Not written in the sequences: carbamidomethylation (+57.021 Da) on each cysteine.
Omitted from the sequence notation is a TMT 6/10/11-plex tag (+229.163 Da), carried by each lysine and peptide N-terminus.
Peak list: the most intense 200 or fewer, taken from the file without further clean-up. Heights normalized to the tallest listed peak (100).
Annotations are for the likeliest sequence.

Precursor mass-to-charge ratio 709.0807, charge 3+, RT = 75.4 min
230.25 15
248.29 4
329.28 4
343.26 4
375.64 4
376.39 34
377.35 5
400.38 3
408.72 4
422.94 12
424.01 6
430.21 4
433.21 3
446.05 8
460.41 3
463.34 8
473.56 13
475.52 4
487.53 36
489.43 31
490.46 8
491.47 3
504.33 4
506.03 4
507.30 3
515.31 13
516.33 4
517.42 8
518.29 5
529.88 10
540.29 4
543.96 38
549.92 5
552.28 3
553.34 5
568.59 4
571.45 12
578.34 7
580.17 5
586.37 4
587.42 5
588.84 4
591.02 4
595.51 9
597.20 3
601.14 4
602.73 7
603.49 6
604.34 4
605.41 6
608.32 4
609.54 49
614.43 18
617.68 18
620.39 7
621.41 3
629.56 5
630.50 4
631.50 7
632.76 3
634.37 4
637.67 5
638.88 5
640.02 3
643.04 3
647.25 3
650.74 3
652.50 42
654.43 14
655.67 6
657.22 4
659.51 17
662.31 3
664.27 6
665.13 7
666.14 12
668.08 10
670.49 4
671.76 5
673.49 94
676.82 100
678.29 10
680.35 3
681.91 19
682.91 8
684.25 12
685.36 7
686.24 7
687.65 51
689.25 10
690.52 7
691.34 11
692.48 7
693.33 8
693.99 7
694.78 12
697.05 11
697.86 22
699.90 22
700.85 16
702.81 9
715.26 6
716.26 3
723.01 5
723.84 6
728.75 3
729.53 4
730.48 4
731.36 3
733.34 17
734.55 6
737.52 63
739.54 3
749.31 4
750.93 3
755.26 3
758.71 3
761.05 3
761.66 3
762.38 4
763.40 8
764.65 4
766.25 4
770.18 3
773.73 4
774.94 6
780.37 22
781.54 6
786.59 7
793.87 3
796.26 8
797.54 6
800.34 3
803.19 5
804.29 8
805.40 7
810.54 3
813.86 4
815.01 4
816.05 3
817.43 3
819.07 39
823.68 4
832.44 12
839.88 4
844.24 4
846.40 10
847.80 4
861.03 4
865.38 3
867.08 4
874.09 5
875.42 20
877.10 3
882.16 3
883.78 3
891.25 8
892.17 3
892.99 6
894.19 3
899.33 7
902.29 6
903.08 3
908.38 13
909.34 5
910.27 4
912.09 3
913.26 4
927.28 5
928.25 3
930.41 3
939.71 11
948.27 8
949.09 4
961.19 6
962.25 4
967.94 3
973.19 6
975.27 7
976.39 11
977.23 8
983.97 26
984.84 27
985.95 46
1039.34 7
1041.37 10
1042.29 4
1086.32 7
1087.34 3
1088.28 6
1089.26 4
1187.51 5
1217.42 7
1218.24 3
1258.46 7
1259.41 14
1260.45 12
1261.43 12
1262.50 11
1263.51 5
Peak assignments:
376.39	y1
377.35	y1 M+1
422.94	b3^2
487.53	b4^2
489.43	y2
490.46	y2 M+1
543.96	b5^2
587.42	b1
609.54	b6^2
652.50	y3
673.49	b7^2
687.65	a2
697.05	y9-H2O^2
737.52	b8^2
780.37	y4
781.54	y4 M+1
819.07	b9^2
875.42	b10^2
Best candidate: KQEELMQQYLK
Certainty: 99%
Formula: C87[13C]12H164N19[15N]3O26S; Backbone bonds with an ion: 9 of 10; Organism: Homo sapiens; Neutral mass: 2124.220 Da; Residues whose order the peaks leave open: Q2-E3

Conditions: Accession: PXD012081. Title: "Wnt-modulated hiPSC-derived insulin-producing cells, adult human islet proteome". Sampled organism(s): Homo sapiens. Experimental condition: run type: fraction series; material: hiPSC-derived pancreatic endocrine cells and adult pancreatic islets (mixed in TMT pool); extract: basic pH reversed-phase peptide fraction. The proteins were cleaved with trypsin. Measured on Orbitrap Fusion (CID). Fragment tolerance: 0.5 m/z.